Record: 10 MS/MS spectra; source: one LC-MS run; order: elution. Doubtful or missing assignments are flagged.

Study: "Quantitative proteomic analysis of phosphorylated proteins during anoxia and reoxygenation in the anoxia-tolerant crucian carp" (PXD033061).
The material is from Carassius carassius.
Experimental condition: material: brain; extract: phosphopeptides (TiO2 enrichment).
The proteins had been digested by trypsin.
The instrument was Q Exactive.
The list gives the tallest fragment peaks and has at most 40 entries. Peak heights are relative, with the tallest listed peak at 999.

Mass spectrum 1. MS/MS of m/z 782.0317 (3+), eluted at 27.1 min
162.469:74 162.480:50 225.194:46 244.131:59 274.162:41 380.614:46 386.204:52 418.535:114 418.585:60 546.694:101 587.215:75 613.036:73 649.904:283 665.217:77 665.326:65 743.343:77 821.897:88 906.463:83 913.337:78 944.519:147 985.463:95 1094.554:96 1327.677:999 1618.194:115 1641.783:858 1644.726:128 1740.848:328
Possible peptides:
1. VGSMDNVGQEPGGGN[Deamidated]GKAEGVQQK (strong)
Neutral mass: 2343.073 Da
Residues whose order the peaks leave open: V1-S3, D5-N6, G8-E10, P11-N15, G16-K24
Annotated peaks: 244.131 = b3 | 386.204 = y3-NH3 | 587.215 = b6-NH3 | 944.519 = y9 | 985.463 = y20(2+) | 1327.677 = y14 | 1641.783 = y17 | 1740.848 = y18

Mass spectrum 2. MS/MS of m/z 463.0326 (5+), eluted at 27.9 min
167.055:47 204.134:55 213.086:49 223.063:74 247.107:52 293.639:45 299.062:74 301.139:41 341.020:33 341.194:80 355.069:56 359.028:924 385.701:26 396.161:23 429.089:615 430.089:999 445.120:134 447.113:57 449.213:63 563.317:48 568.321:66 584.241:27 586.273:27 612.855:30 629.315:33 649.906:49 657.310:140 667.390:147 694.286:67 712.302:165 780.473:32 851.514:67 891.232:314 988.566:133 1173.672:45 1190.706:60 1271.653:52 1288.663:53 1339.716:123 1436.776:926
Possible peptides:
1. GNHSSTQYPDVHHAIVNLHGK (very strong)
Neutral mass: 2310.127 Da
Residues whose order the peaks leave open: G1-S4, S5-T6, N17-L18, G20-K21
Annotated peaks: 204.134 = y2 | 341.194 = y3 | 396.161 = b4 | 449.213 = int PDVH | 563.317 = y10(2+) | 568.321 = y5 | 584.241 = b6 | 586.273 = int PDVHH | 612.855 = y11(2+) | 657.310 = int PDVHHA | 667.390 = y6 | 694.286 = b7-H2O | 712.302 = b7 | 780.473 = y7 | 851.514 = y8 | 988.566 = y9 | 1339.716 = y12 | 1436.776 = y13

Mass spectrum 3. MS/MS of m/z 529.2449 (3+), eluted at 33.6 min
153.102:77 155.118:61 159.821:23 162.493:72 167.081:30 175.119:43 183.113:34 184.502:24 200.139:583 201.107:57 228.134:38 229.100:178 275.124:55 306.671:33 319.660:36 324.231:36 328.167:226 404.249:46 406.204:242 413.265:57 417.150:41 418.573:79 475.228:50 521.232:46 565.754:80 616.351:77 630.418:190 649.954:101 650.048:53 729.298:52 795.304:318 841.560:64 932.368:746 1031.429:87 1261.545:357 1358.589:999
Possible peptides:
1. NIPMVVHC[Carbamidomethyl]NN[Deamidated]GSSR (very strong)
Neutral mass: 1584.713 Da
Residues whose order the peaks leave open: N1-I2, C8-N9, G11-S13
Annotated peaks: 175.119 = y1 | 200.139 = a2 | 201.107 = int PM-CO | 228.134 = b2 | 229.100 = int PM | 328.167 = int PMV | 406.204 = y4 | 521.232 = y5 | 565.754 = y10(2+) | 795.304 = y7 | 932.368 = y8 | 1031.429 = y9 | 1261.545 = y11 | 1358.589 = y12

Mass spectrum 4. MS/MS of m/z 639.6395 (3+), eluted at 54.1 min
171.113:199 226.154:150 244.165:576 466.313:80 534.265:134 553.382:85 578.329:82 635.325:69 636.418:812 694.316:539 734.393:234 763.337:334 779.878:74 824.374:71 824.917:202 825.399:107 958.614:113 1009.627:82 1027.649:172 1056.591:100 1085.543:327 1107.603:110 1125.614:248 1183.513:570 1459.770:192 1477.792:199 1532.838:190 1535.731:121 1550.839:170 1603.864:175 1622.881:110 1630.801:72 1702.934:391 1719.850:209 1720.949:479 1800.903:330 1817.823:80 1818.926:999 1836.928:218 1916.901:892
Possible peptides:
1. VAIIRT[Phospho]PPKS[Phospho]PATT[Phospho]PK (strong)
2. VAIIRT[Phospho]PPKS[Phospho]PAT[Phospho]TPK (very weak)
The fragments leave the site open.
Neutral mass: 1915.897 Da
Residues whose order the peaks leave open: I3-R5, P7-K9, P11-T14, P15-K16
Annotated peaks (first sequence): 171.113 = b2 | 226.154 = y2-H2O | 244.165 = y2 | 553.382 = b5 | 636.418 = b6-H3PO4 | 694.316 = y6 | 734.393 = b6 | 763.337 = y7-H3PO4 | 824.917 = y14-H3PO4(2+) | 958.614 = b9-H3PO4 | 1056.591 = b9 | 1085.543 = y10-H3PO4 | 1125.614 = b10-H3PO4 | 1183.513 = y10 | 1535.731 = y13-H3PO4 | 1719.850 = y15-H3PO4 | 1817.823 = y15 | 1916.901 = prec

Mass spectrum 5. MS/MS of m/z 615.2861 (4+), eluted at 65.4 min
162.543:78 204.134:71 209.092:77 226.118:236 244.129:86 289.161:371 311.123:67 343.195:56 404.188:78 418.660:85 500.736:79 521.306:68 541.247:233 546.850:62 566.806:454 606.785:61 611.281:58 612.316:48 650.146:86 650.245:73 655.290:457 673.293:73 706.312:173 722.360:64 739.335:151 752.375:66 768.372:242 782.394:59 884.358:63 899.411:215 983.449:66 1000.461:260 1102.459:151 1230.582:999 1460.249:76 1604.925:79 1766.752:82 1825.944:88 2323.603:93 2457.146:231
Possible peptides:
1. DKVDLEHQC[Carbamidomethyl]GYITMLNHN[Deamidated]NR (very strong)
Neutral mass: 2457.115 Da
Residues whose order the peaks leave open: D1-K2, D4-Y11, N19-R20
Annotated peaks: 226.118 = b2-H2O | 244.129 = b2 | 289.161 = y2 | 343.195 = b3 | 404.188 = y3 | 500.736 = y8(2+) | 541.247 = y4 | 655.290 = y5 | 673.293 = b11(2+) | 768.372 = y6 | 899.411 = y7 | 1000.461 = y8

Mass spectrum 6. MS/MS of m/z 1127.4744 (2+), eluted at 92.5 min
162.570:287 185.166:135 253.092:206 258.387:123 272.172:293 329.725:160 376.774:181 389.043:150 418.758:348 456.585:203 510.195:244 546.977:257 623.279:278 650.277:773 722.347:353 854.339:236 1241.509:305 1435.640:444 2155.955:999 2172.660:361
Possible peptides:
1. DHGAEIVYQSPDISMDGS[Phospho]PR (moderate)
2. DHGAEIVYQSPDIS[Phospho]MDGSPR (very weak)
3. DHGAEIVYQS[Phospho]PDISMDGSPR (very weak)
The fragments leave the site open.
Neutral mass: 2252.934 Da
Annotated peaks (first sequence): 253.092 = b2 | 272.172 = y2 | 510.195 = b5 | 623.279 = b6 | 722.347 = b7

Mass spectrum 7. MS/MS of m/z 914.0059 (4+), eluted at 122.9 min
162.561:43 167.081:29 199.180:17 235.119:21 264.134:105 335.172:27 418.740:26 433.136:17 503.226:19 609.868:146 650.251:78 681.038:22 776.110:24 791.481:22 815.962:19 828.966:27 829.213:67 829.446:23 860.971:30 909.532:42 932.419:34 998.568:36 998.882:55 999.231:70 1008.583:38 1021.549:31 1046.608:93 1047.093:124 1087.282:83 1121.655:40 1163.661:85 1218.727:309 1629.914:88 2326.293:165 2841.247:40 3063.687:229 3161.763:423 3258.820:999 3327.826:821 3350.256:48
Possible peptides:
1. ILS[Phospho]PPAGQQQILPHPQTSPLLHPLVGQHILSVR selected as M+1 (strong)
Neutral mass: 3651.994 Da (M+1 peak)
Residues whose order the peaks leave open: I1-S3, P5-A6, G7-L12, P13-H14, P15-P19, L20-H22, P23-L24, G26-R33
Annotated peaks: 199.180 = a2 | 235.119 = int PH | 609.868 = y11(2+) | 776.110 = y21(3+) | 791.481 = y14(2+) | 909.532 = y8 | 998.568 = y27(3+) | 1008.583 = y9 | 1046.608 = y19(2+) | 1163.661 = y21(2+) | 1218.727 = y11 | 1629.914 = y30(2+) | 2326.293 = y21 | 3161.763 = y29 | 3258.820 = y30 | 3327.826 = y31-H3PO4

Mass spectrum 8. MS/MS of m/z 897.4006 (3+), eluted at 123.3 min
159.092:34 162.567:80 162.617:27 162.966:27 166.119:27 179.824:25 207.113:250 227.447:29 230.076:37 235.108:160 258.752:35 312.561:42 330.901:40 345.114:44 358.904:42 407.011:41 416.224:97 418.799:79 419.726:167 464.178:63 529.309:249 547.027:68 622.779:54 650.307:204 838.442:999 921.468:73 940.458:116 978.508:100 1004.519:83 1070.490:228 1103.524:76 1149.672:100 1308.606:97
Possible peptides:
1. SFNN[Deamidated]SS[Phospho]GPDLQHWVTTPPDIPGSR (weak)
2. SFN[Deamidated]NSS[Phospho]GPDLQHWVTTPPDIPGSR (very weak)
Neutral mass: 2689.180 Da
Annotated peaks (first sequence): 159.092 = immonium W | 207.113 = a2 | 230.076 = int NN[Deamidated] | 235.108 = b2 | 416.224 = y4 | 419.726 = y8(2+) | 464.178 = b4 | 529.309 = y5 | 838.442 = y8 | 1070.490 = y19(2+)

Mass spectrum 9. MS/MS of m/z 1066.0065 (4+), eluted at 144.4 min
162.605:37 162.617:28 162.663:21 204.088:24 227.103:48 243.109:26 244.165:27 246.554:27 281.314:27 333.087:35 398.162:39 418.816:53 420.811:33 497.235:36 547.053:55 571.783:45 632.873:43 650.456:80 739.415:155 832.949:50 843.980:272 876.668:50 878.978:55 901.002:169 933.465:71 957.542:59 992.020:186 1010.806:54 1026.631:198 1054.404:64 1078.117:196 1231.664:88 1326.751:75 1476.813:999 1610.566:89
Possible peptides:
1. N[Deamidated]GC[Carbamidomethyl]SFASDDSDHNTTPDGQVLQINPIPDTHPLLVFVNPK (strong)
Neutral mass: 4259.997 Da
Residues whose order the peaks leave open: N1-C3, S4-T15, P16-V20, L21-Q22, P25-I26, P27-D28, T29-H30, P31-N37, P38-K39
Annotated peaks: 244.165 = y2 | 333.087 = b3 | 497.235 = int PDGQV | 632.873 = y11(2+) | 843.980 = y15(2+) | 901.002 = y16(2+) | 957.542 = y17(2+) | 1026.631 = y9 | 1078.117 = y19(2+) | 1476.813 = y13 | 1610.566 = b15

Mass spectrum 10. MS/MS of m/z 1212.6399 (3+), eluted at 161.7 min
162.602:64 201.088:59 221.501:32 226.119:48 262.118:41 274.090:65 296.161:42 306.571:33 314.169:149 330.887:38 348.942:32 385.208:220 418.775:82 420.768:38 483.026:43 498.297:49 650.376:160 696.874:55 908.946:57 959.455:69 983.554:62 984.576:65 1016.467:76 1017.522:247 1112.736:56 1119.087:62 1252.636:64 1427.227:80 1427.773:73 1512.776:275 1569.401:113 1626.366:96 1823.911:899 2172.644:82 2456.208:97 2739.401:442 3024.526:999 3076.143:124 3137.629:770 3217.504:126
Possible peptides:
1. EALAIIGDISTTTITTPLPPPVDNSWLSAGAGGSRR selected as M+1 (strong)
Neutral mass: 3634.898 Da (M+1 peak)
Residues whose order the peaks leave open: E1-A2, G7-I9, T11-T16, P17-L18, P19-R36
Annotated peaks: 201.088 = b2 | 296.161 = b3-H2O | 314.169 = b3 | 385.208 = b4 | 498.297 = b5 | 650.376 = b7-H2O | 983.554 = b10 | 1017.522 = y20(2+) | 1512.776 = y30(2+) | 1823.911 = y18 | 2739.401 = y27 | 3024.526 = y30 | 3137.629 = y31